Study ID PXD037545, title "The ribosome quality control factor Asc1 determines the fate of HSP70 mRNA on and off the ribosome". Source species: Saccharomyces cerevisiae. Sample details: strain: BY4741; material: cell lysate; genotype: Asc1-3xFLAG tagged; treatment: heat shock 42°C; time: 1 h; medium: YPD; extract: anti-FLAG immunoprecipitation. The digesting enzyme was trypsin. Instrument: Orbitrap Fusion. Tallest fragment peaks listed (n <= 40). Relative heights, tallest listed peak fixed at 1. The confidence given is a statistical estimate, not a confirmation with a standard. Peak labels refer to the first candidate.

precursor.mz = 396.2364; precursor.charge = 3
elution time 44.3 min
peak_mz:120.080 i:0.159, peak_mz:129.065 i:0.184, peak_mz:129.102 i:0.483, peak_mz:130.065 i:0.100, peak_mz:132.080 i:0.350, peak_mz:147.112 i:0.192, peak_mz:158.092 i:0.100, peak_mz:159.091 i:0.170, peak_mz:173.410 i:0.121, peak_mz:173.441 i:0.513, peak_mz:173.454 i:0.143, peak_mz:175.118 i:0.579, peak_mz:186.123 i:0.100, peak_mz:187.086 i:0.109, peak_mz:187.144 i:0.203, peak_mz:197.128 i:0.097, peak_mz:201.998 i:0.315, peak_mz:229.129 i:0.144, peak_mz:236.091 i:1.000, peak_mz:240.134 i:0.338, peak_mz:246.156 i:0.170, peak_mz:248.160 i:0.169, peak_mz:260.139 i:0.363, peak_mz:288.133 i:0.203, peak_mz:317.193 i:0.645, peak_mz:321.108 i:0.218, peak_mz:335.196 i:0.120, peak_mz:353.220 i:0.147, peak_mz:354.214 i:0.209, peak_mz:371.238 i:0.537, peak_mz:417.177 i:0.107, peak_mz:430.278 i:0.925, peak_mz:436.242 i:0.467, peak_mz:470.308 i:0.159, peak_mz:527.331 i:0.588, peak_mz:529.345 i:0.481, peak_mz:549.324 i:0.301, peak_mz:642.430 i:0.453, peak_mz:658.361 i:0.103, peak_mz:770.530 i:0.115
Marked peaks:
y1: 175.118
y2: 246.156
y3: 317.193
y4: 430.278
y5: 529.345
y6: 642.430
y7: 770.530
b2: 288.133
b3: 417.177
b5: 658.361
y1-NH3: 158.092
y2-NH3: 229.129
a2: 260.139
Imm-W: 159.091
Interpretation: TWEKLVLAAR
Match probability: 99%
Modified residues: none
Molecular formula: C55H91N15O14
Precursor error: +0.3 ppm
Intensity explained: 38%
Backbone bonds with an ion: 8 of 9
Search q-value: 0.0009
Observed mass: 1185.687 Da